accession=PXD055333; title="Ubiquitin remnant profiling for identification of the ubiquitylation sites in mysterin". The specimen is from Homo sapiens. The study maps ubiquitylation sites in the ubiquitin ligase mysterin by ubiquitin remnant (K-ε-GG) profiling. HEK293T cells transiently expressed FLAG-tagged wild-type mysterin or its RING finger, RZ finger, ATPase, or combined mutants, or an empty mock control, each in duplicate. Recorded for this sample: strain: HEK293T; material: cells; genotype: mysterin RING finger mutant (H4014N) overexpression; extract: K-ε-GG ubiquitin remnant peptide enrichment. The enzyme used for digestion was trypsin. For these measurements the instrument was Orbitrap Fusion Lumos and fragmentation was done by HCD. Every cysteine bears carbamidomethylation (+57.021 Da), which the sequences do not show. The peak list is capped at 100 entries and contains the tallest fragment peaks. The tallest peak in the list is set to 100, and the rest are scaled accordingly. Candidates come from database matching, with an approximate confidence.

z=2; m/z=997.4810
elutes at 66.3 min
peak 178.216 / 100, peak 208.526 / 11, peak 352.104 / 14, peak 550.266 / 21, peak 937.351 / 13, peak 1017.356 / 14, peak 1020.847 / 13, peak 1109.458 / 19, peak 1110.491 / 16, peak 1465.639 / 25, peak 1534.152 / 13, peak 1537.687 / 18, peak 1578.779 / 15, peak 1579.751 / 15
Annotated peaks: 550.27 is y(4), 1465.64 is y(10), 1578.78 is y(11) +L
Candidate sequences:
* TGASVLNK[GG]WQMNPYDR	60%
* something unlisted	40%